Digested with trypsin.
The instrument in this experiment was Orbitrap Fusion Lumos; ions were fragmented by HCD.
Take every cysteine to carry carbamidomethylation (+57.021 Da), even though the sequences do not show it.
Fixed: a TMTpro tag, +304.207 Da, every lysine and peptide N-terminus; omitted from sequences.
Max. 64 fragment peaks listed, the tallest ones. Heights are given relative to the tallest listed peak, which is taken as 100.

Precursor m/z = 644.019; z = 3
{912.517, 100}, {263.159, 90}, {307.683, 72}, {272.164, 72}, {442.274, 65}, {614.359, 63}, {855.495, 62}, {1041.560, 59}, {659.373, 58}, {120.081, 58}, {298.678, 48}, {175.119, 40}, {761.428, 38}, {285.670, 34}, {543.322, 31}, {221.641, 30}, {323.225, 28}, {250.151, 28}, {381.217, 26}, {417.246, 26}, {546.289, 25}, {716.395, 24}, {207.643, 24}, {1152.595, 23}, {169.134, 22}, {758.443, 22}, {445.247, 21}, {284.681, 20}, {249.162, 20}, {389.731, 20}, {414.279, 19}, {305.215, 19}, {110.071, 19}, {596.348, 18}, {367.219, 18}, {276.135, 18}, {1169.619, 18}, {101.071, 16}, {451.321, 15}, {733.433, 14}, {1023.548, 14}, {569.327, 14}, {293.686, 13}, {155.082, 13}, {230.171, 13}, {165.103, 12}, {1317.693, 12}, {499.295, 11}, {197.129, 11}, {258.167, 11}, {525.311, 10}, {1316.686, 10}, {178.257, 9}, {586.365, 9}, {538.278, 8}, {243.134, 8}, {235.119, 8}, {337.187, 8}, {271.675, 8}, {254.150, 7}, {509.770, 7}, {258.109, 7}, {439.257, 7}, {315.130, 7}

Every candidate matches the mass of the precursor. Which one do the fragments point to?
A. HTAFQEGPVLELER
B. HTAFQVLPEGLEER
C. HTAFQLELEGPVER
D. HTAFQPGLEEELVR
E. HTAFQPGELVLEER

Which one? A, HTAFQEGPVLELER. A count of matched b and y ions gives 21 for A, 14 for B, 13 for C, 13 for D and 15 for E.

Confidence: 99%
Annotated peaks: 101.07 imm. Q, 110.07 imm. H, 120.08 imm. F, 155.08 GP internal, 169.13 PV-28 internal, 175.12 y1, 197.13 PV internal, 221.64 b1^2, 243.13 LE internal, 254.15 GPV internal, 258.11 QE internal, 263.16 b2-18^2, 272.16 b2^2, 276.14 FQ internal, 298.68 b3-18^2, 305.22 tag ion, 307.68 b3^2, 315.13 QEG internal, 381.22 b4^2, 414.28 a1, 417.25 y3, 439.26 PVLE internal, 442.27 b1, 445.25 b5^2, 509.77 b6^2, 525.31 b2-18, 538.28 b7^2, 543.32 b2, 546.29 y4, 586.37 a3, 596.35 b3-18, 614.36 b3, 659.37 y5, 733.43 a4, 758.44 y6, 761.43 b4, 855.50 y7, 912.52 y8, 1023.55 y9-18, 1041.56 y9, 1152.60 y10-17, 1169.62 y10, 1316.69 y11, 1317.69 y11 iso1